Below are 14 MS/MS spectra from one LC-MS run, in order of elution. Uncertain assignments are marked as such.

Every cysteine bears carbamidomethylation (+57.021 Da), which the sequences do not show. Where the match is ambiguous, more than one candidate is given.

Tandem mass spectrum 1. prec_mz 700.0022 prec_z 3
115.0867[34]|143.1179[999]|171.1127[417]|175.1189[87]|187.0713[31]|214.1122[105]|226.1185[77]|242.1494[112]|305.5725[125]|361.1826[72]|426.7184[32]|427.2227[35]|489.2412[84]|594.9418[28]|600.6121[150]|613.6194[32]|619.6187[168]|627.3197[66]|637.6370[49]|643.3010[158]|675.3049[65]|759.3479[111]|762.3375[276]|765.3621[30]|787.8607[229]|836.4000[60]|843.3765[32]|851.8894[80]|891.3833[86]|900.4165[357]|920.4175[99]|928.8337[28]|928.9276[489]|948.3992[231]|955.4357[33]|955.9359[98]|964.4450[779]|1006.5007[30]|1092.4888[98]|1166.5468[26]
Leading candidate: unidentified

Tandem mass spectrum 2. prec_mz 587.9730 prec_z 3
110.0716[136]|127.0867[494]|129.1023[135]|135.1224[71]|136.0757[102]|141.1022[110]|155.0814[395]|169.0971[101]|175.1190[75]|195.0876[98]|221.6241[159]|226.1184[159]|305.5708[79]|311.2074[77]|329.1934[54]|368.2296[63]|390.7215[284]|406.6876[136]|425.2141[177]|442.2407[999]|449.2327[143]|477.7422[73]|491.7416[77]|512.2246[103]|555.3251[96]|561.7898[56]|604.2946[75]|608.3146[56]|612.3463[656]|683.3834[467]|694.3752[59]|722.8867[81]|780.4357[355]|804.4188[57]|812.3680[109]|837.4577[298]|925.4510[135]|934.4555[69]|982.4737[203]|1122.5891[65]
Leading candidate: GPYGHKGDIGPAGLP(ox)GPR (90%)
Error: +0.8 ppm
Share of listed intensity explained: 88%
Order not shown by the fragments: G1-P2, G7-D8, G16-P17
Explained peaks:
110.0716[136] = immonium H|127.0867[494] = a2|129.1023[135] = none|135.1224[71] = none|136.0757[102] = immonium Y|141.1022[110] = internal-PA-CO|155.0814[395] = b2|169.0971[101] = internal-PA|175.1190[75] = y1|195.0876[98] = internal-GH|221.6241[159] = y4 2+|226.1184[159] = internal-GPA|305.5708[79] = none|311.2074[77] = none|329.1934[54] = y3|368.2296[63] = none|390.7215[284] = y8 2+|406.6876[136] = b8 2+|425.2141[177] = y4-NH3|442.2407[999] = y4|449.2327[143] = none|477.7422[73] = none|491.7416[77] = b10 2+|512.2246[103] = b5|555.3251[96] = y5|561.7898[56] = none|604.2946[75] = b13 2+|608.3146[56] = none|612.3463[656] = y6|683.3834[467] = y7|694.3752[59] = y14 2+|722.8867[81] = y15 2+|780.4357[355] = y8|804.4188[57] = y16 2+|812.3680[109] = b8|837.4577[298] = y9|925.4510[135] = b9|934.4555[69] = none|982.4737[203] = b10|1122.5891[65] = y12

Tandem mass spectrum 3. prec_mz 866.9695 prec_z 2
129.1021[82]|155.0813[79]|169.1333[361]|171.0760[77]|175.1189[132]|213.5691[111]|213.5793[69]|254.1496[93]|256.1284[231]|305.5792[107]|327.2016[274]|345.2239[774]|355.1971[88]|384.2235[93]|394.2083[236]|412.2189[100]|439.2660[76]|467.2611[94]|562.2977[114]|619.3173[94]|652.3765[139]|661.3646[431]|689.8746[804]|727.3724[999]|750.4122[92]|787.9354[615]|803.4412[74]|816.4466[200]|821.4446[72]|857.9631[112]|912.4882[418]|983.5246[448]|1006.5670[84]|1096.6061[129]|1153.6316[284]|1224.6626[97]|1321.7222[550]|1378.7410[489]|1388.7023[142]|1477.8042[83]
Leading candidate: TGPVGPAGLAGKP(ox)GPDGLR (65%); or none of these (35%)
Explained peaks:
129.1021[82] = none|155.0813[79] = internal-GP|169.1333[361] = none|171.0760[77] = internal-P(ox)G|175.1189[132] = y1|213.5691[111] = none|213.5793[69] = none|254.1496[93] = internal-GPV|256.1284[231] = b3|305.5792[107] = none|327.2016[274] = a4|345.2239[774] = y3|355.1971[88] = b4|384.2235[93] = a5|394.2083[236] = b5-H2O|412.2189[100] = b5|439.2660[76] = none|467.2611[94] = internal-PAGLAG|562.2977[114] = b7-H2O|619.3173[94] = b8-H2O|652.3765[139] = none|661.3646[431] = y14 2+|689.8746[804] = y15 2+|727.3724[999] = y7|750.4122[92] = b9|787.9354[615] = y17 2+|803.4412[74] = b10-H2O|816.4466[200] = y18 2+|821.4446[72] = b10|857.9631[112] = p-H2O 2+|912.4882[418] = y9|983.5246[448] = y10|1006.5670[84] = b12|1096.6061[129] = y11|1153.6316[284] = y12|1224.6626[97] = y13|1321.7222[550] = y14|1378.7410[489] = y15|1388.7023[142] = b16|1477.8042[83] = y16

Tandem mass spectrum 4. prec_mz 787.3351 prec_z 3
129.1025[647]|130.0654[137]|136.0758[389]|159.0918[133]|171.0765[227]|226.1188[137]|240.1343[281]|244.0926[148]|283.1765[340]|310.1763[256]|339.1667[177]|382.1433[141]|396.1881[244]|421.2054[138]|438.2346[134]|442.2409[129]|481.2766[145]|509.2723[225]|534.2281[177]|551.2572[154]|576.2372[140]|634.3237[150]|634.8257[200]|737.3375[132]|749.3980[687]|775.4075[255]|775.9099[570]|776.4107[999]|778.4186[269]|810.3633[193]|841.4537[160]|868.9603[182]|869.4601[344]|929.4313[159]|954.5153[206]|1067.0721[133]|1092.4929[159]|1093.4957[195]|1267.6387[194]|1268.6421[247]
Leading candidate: QDGHLWCSTTSNYEQDQKY (90%)
Error: +1.0 ppm
Share of listed intensity explained: 19%
Order not shown by the fragments: Q1-D2, G3-L5, C7-Y13, E14-D16, K18-Y19
Explained peaks:
129.1025[647] = none|130.0654[137] = none|136.0758[389] = immonium Y|159.0918[133] = immonium W|171.0765[227] = none|226.1188[137] = none|240.1343[281] = none|244.0926[148] = b2|283.1765[340] = none|310.1763[256] = y2|339.1667[177] = none|382.1433[141] = none|396.1881[244] = none|421.2054[138] = y3-NH3|438.2346[134] = y3|442.2409[129] = none|481.2766[145] = none|509.2723[225] = none|534.2281[177] = b5-NH3|551.2572[154] = b5|576.2372[140] = none|634.3237[150] = none|634.8257[200] = none|737.3375[132] = b6|749.3980[687] = none|775.4075[255] = none|775.9099[570] = none|776.4107[999] = none|778.4186[269] = none|810.3633[193] = y6|841.4537[160] = none|868.9603[182] = none|869.4601[344] = none|929.4313[159] = none|954.5153[206] = none|1067.0721[133] = none|1092.4929[159] = none|1093.4957[195] = none|1267.6387[194] = none|1268.6421[247] = none

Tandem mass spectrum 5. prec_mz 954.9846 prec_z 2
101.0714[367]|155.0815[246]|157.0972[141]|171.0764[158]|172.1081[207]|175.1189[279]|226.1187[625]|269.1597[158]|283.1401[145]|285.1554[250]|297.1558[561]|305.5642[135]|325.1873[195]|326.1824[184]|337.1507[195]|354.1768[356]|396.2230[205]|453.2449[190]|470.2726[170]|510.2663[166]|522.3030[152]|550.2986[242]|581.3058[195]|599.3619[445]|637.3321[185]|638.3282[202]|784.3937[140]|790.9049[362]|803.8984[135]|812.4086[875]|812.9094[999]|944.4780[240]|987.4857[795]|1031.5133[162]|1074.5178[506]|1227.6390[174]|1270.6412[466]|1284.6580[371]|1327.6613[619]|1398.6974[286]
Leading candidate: VGQPGAAGPVSPMCPGRIR with an M+2 precursor (75%); or none of these (25%)
Explained peaks:
101.0714[367] = immonium Q|155.0815[246] = none|157.0972[141] = b2|171.0764[158] = none|172.1081[207] = none|175.1189[279] = y1|226.1187[625] = none|269.1597[158] = none|283.1401[145] = none|285.1554[250] = b3|297.1558[561] = none|305.5642[135] = none|325.1873[195] = none|326.1824[184] = none|337.1507[195] = none|354.1768[356] = none|396.2230[205] = none|453.2449[190] = none|470.2726[170] = none|510.2663[166] = b6|522.3030[152] = none|550.2986[242] = none|581.3058[195] = b7|599.3619[445] = none|637.3321[185] = none|638.3282[202] = b8|784.3937[140] = none|790.9049[362] = none|803.8984[135] = none|812.4086[875] = none|812.9094[999] = none|944.4780[240] = none|987.4857[795] = none|1031.5133[162] = none|1074.5178[506] = none|1227.6390[174] = none|1270.6412[466] = none|1284.6580[371] = none|1327.6613[619] = none|1398.6974[286] = none

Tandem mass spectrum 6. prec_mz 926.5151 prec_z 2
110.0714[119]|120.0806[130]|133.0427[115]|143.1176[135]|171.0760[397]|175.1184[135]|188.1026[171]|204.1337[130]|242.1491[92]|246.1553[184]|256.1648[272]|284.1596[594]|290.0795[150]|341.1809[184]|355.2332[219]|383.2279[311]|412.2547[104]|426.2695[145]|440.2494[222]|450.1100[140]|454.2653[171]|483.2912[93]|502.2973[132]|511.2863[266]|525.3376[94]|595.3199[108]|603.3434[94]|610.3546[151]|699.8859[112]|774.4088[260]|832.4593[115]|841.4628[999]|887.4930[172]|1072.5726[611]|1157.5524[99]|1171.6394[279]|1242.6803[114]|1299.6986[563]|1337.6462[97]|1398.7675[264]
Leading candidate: GIP(ox)GIVGAVGQIGNTGP(ox)KGK (75%); or none of these (25%)
Explained peaks:
110.0714[119] = none|120.0806[130] = none|133.0427[115] = none|143.1176[135] = a2|171.0760[397] = internal-P(ox)G|175.1184[135] = none|188.1026[171] = none|204.1337[130] = y2|242.1491[92] = internal-QI|246.1553[184] = none|256.1648[272] = a3|284.1596[594] = b3|290.0795[150] = none|341.1809[184] = b4|355.2332[219] = none|383.2279[311] = internal-P(ox)GIV|412.2547[104] = none|426.2695[145] = a5|440.2494[222] = internal-P(ox)GIVG|450.1100[140] = none|454.2653[171] = b5|483.2912[93] = none|502.2973[132] = y5|511.2863[266] = internal-P(ox)GIVGA|525.3376[94] = none|595.3199[108] = none|603.3434[94] = y6|610.3546[151] = b7|699.8859[112] = y15 2+|774.4088[260] = y8|832.4593[115] = y18-H2O 2+|841.4628[999] = y18 2+|887.4930[172] = y9|1072.5726[611] = y11|1157.5524[99] = none|1171.6394[279] = y12|1242.6803[114] = y13|1299.6986[563] = y14|1337.6462[97] = none|1398.7675[264] = y15

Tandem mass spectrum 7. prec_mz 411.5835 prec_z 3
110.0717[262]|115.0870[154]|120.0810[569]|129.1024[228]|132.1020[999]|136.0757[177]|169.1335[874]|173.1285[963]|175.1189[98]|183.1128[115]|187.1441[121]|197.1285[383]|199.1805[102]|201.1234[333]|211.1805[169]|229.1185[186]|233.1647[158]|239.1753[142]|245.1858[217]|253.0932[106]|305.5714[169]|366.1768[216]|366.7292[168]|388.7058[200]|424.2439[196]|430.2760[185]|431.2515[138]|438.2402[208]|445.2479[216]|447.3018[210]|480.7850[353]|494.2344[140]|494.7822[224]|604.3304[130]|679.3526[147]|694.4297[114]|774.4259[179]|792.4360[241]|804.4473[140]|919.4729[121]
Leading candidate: IDHQGKLPVLL (99%)
Error: -0.2 ppm
Share of listed intensity explained: 33%
Order not shown by the fragments: I1-D2, G5-K6
Explained peaks:
110.0717[262] = immonium H|115.0870[154] = none|120.0810[569] = none|129.1024[228] = none|132.1020[999] = y1|136.0757[177] = none|169.1335[874] = none|173.1285[963] = none|175.1189[98] = none|183.1128[115] = none|187.1441[121] = none|197.1285[383] = none|199.1805[102] = none|201.1234[333] = a2|211.1805[169] = none|229.1185[186] = b2|233.1647[158] = none|239.1753[142] = none|245.1858[217] = y2|253.0932[106] = none|305.5714[169] = none|366.1768[216] = b3|366.7292[168] = none|388.7058[200] = none|424.2439[196] = none|430.2760[185] = none|431.2515[138] = none|438.2402[208] = none|445.2479[216] = b8 2+|447.3018[210] = none|480.7850[353] = none|494.2344[140] = b4|494.7822[224] = b9 2+|604.3304[130] = none|679.3526[147] = b6|694.4297[114] = none|774.4259[179] = b7-H2O|792.4360[241] = b7|804.4473[140] = none|919.4729[121] = none

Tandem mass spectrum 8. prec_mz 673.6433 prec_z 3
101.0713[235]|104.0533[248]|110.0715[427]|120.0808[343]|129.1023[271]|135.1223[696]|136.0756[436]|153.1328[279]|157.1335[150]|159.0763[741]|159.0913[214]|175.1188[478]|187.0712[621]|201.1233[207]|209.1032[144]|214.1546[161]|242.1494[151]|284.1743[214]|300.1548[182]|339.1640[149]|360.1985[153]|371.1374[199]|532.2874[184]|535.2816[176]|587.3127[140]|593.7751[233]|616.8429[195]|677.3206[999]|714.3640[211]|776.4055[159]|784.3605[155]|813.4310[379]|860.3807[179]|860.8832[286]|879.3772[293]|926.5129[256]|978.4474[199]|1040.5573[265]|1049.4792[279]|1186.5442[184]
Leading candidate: DALSTDMVHAVSDPSSSSGR (90%)
Error: +3.5 ppm
Share of listed intensity explained: 51%
Order not shown by the fragments: D1-A2, S4-V8, S12-D13, P14-G19
Explained peaks:
101.0713[235] = none|104.0533[248] = immonium M|110.0715[427] = immonium H|120.0808[343] = none|129.1023[271] = none|135.1223[696] = none|136.0756[436] = none|153.1328[279] = none|157.1335[150] = none|159.0763[741] = a2|159.0913[214] = none|175.1188[478] = y1|187.0712[621] = b2|201.1233[207] = internal-LS|209.1032[144] = internal-HA|214.1546[161] = none|242.1494[151] = none|284.1743[214] = none|300.1548[182] = b3|339.1640[149] = y7 2+|360.1985[153] = none|371.1374[199] = none|532.2874[184] = none|535.2816[176] = none|587.3127[140] = none|593.7751[233] = y12 2+|616.8429[195] = none|677.3206[999] = y7|714.3640[211] = none|776.4055[159] = none|784.3605[155] = none|813.4310[379] = none|860.3807[179] = y17 2+|860.8832[286] = y17 2+ isotope|879.3772[293] = y9|926.5129[256] = none|978.4474[199] = y10|1040.5573[265] = none|1049.4792[279] = y11|1186.5442[184] = y12

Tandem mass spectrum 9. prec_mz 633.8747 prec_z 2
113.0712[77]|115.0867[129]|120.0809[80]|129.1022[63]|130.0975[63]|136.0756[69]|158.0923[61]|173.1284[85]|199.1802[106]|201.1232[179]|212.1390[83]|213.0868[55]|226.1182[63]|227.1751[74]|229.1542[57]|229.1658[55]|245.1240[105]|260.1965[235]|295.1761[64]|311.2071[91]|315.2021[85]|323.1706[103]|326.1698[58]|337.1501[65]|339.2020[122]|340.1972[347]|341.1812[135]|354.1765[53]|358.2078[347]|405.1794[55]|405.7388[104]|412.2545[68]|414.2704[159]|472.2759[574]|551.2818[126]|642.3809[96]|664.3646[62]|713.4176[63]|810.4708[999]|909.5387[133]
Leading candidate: LSR(cit)VPAGLPDLK (90%)
Error: +0.4 ppm
Share of listed intensity explained: 70%
Order not shown by the fragments: L1-S2, G7-L8, P9-D10, L11-K12
Explained peaks:
113.0712[77] = none|115.0867[129] = none|120.0809[80] = none|129.1022[63] = y1-H2O|130.0975[63] = none|136.0756[69] = none|158.0923[61] = none|173.1284[85] = a2|199.1802[106] = none|201.1232[179] = b2|212.1390[83] = none|213.0868[55] = internal-PD|226.1182[63] = internal-PAG|227.1751[74] = none|229.1542[57] = none|229.1658[55] = none|245.1240[105] = internal-SR(cit)|260.1965[235] = y2|295.1761[64] = none|311.2071[91] = none|315.2021[85] = none|323.1706[103] = none|326.1698[58] = internal-LPD|337.1501[65] = none|339.2020[122] = internal-PAGL|340.1972[347] = b3-H2O|341.1812[135] = b3-NH3|354.1765[53] = none|358.2078[347] = b3|405.1794[55] = none|405.7388[104] = y8 2+|412.2545[68] = none|414.2704[159] = none|472.2759[574] = y4|551.2818[126] = internal-PAGLPD|642.3809[96] = y6|664.3646[62] = none|713.4176[63] = y7|810.4708[999] = y8|909.5387[133] = y9

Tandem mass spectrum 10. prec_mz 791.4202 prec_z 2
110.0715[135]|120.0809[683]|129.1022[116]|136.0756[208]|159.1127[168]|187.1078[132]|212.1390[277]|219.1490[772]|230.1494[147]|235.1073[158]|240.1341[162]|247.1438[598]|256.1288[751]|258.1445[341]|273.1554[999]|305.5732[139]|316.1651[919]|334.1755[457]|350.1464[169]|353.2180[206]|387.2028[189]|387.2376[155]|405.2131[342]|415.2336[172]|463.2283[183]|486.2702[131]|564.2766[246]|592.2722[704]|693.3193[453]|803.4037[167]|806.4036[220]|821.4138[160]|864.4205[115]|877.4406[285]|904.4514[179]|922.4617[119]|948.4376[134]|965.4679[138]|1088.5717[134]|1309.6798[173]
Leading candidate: VFSVAITPDHLEPR(cit) (40%); or none of these (60%)
Explained peaks:
110.0715[135] = immonium H|120.0809[683] = immonium F|129.1022[116] = none|136.0756[208] = none|159.1127[168] = internal-SV-CO|187.1078[132] = internal-SV|212.1390[277] = none|219.1490[772] = a2|230.1494[147] = none|235.1073[158] = internal-FS|240.1341[162] = internal-SVA-H2O|247.1438[598] = b2|256.1288[751] = y2-NH3|258.1445[341] = internal-SVA|273.1554[999] = y2|305.5732[139] = none|316.1651[919] = b3-H2O|334.1755[457] = b3|350.1464[169] = internal-PDH|353.2180[206] = none|387.2028[189] = none|387.2376[155] = none|405.2131[342] = internal-FSVA|415.2336[172] = b4-H2O|463.2283[183] = internal-PDHL|486.2702[131] = b5-H2O|564.2766[246] = none|592.2722[704] = internal-PDHLE|693.3193[453] = none|803.4037[167] = none|806.4036[220] = none|821.4138[160] = none|864.4205[115] = y7|877.4406[285] = none|904.4514[179] = none|922.4617[119] = none|948.4376[134] = y8-NH3|965.4679[138] = y8|1088.5717[134] = none|1309.6798[173] = b12

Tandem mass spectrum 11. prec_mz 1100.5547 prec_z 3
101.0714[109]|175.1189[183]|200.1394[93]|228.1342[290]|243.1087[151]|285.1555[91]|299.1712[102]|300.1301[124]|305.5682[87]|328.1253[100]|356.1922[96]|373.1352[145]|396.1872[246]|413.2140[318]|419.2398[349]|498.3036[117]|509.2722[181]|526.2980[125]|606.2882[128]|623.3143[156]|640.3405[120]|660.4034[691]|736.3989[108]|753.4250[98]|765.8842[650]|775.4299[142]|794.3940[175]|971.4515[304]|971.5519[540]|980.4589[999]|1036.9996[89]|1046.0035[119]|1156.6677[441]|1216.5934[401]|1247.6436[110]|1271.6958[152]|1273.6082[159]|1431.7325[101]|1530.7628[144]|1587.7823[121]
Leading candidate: LNQGININPMLSDETNLCN(deam)GKPVDGLTTLR with an M+1 precursor (90%)
Share of listed intensity explained: 63%
Order not shown by the fragments: L1-N2, P9-L11, S12-L17, G20-K21, P22-V23, G25-L29
Explained peaks:
101.0714[109] = immonium Q|175.1189[183] = y1|200.1394[93] = a2|228.1342[290] = b2|243.1087[151] = internal-NQ|285.1555[91] = internal-GIN|299.1712[102] = internal-QGI|300.1301[124] = internal-NQG|305.5682[87] = none|328.1253[100] = none|356.1922[96] = b3|373.1352[145] = none|396.1872[246] = b4-NH3|413.2140[318] = b4|419.2398[349] = none|498.3036[117] = a5|509.2722[181] = b5-NH3|526.2980[125] = b5|606.2882[128] = none|623.3143[156] = b6-NH3|640.3405[120] = b6|660.4034[691] = y6|736.3989[108] = b7-NH3|753.4250[98] = b7|765.8842[650] = none|775.4299[142] = y7|794.3940[175] = none|971.4515[304] = none|971.5519[540] = y9|980.4589[999] = none|1036.9996[89] = y19-H2O 2+|1046.0035[119] = y19 2+|1156.6677[441] = y11|1216.5934[401] = y22 2+|1247.6436[110] = none|1271.6958[152] = y12|1273.6082[159] = y23 2+|1431.7325[101] = y13|1530.7628[144] = none|1587.7823[121] = none

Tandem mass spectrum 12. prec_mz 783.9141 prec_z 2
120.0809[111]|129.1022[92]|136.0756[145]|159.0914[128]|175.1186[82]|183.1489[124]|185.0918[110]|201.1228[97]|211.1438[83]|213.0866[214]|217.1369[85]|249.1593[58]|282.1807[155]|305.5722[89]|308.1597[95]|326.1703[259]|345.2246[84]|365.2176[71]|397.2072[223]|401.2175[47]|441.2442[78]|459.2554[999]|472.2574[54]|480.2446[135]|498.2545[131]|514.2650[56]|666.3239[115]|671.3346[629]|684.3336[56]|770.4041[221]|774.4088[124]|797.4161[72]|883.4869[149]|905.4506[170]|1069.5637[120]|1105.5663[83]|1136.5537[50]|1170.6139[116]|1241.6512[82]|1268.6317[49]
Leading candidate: DPIATWLVPDPSQK (99%)
Error: +3.0 ppm
Share of listed intensity explained: 77%
Order not shown by the fragments: D1-P2, P9-D10, P11-K14
Explained peaks:
120.0809[111] = none|129.1022[92] = y1-H2O|136.0756[145] = none|159.0914[128] = immonium W|175.1186[82] = none|183.1489[124] = internal-PI-CO|185.0918[110] = a2|201.1228[97] = none|211.1438[83] = internal-PI|213.0866[214] = b2|217.1369[85] = none|249.1593[58] = none|282.1807[155] = internal-PIA|305.5722[89] = none|308.1597[95] = b3-H2O|326.1703[259] = b3|345.2246[84] = none|365.2176[71] = none|397.2072[223] = b4|401.2175[47] = internal-TWL|441.2442[78] = y4-H2O|459.2554[999] = y4|472.2574[54] = internal-IATW|480.2446[135] = b5-H2O|498.2545[131] = b5|514.2650[56] = none|666.3239[115] = b6-H2O|671.3346[629] = y6|684.3336[56] = b6|770.4041[221] = y7|774.4088[124] = none|797.4161[72] = b7|883.4869[149] = y8|905.4506[170] = none|1069.5637[120] = y9|1105.5663[83] = none|1136.5537[50] = none|1170.6139[116] = y10|1241.6512[82] = y11|1268.6317[49] = none

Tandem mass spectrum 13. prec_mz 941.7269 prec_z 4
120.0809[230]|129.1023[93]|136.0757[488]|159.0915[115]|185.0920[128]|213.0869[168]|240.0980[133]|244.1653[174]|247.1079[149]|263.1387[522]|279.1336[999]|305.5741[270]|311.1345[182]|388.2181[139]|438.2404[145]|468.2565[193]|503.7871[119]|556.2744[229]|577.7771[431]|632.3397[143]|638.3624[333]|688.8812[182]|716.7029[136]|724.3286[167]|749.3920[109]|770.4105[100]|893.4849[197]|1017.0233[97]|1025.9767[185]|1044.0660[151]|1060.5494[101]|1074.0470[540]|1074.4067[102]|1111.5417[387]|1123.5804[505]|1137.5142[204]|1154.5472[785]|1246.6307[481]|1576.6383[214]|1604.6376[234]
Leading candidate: RVPDGLPSALEQLYLEHNNVYTVPDSYFRGSPK with an M+2 precursor (90%)
Share of listed intensity explained: 50%
Order not shown by the fragments: R1-D4, P7-A9, E11-Q12, L15-N18, Y21-R29, G30-S31, P32-K33
Explained peaks:
120.0809[230] = b2-NH3 2+|129.1023[93] = y1-H2O|136.0757[488] = immonium Y|159.0915[115] = none|185.0920[128] = internal-PS|213.0869[168] = internal-PD|240.0980[133] = none|244.1653[174] = y2|247.1079[149] = none|263.1387[522] = b5 2+|279.1336[999] = none|305.5741[270] = none|311.1345[182] = none|388.2181[139] = y4|438.2404[145] = b9-H2O 2+|468.2565[193] = b4|503.7871[119] = b10 2+|556.2744[229] = none|577.7771[431] = none|632.3397[143] = b12 2+|638.3624[333] = b6|688.8812[182] = b13 2+|716.7029[136] = none|724.3286[167] = none|749.3920[109] = b20 3+|770.4105[100] = b14 2+|893.4849[197] = b9|1017.0233[97] = b18 2+|1025.9767[185] = none|1044.0660[151] = none|1060.5494[101] = none|1074.0470[540] = b19 2+|1074.4067[102] = none|1111.5417[387] = none|1123.5804[505] = b20 2+|1137.5142[204] = none|1154.5472[785] = none|1246.6307[481] = b12-NH3|1576.6383[214] = none|1604.6376[234] = none

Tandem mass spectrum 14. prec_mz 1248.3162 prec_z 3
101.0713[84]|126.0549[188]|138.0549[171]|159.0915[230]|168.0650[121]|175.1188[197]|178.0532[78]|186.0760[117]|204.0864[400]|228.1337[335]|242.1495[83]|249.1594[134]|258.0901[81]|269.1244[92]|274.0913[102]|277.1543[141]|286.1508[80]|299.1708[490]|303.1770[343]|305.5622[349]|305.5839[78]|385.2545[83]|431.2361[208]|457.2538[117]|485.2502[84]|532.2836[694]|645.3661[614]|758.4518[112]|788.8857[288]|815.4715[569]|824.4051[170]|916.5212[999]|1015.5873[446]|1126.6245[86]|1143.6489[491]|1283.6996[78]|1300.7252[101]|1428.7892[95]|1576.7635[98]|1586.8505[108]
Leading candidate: INAWTAQSNSAKEWLQVDLGTQRQ(deam)VTGIITQGAR with an M+1 precursor (35%); or INAWTAQSNSAKEWLQVDLGTQ(deam)RQVTGIITQGAR with an M+1 precursor (20%); or INAWTAQSN(deam)SAKEWLQVDLGTQRQVTGIITQGAR with an M+1 precursor (20%); or INAWTAQSNSAKEWLQ(deam)VDLGTQRQVTGIITQGAR with an M+1 precursor (5%); or none of these (20%)
Explained peaks (best match):
101.0713[84] = immonium Q|126.0549[188] = none|138.0549[171] = none|159.0915[230] = immonium W|168.0650[121] = none|175.1188[197] = y1|178.0532[78] = none|186.0760[117] = none|204.0864[400] = none|228.1337[335] = b2|242.1495[83] = internal-LQ|249.1594[134] = none|258.0901[81] = none|269.1244[92] = none|274.0913[102] = none|277.1543[141] = none|286.1508[80] = y3-NH3|299.1708[490] = b3|303.1770[343] = y3|305.5622[349] = none|305.5839[78] = none|385.2545[83] = none|431.2361[208] = y4|457.2538[117] = a4|485.2502[84] = b4|532.2836[694] = y5|645.3661[614] = y6|758.4518[112] = y7|788.8857[288] = none|815.4715[569] = y8|824.4051[170] = none|916.5212[999] = y9|1015.5873[446] = y10|1126.6245[86] = y11-H2O|1143.6489[491] = none|1283.6996[78] = y12-NH3|1300.7252[101] = y12|1428.7892[95] = y13|1576.7635[98] = none|1586.8505[108] = y15

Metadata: The sample analysed here came from Mus musculus. The sample: treatment: pulsed SILAC heavy lysine diet. Proteins were proteolysed with trypsin. Dissociation method: HCD.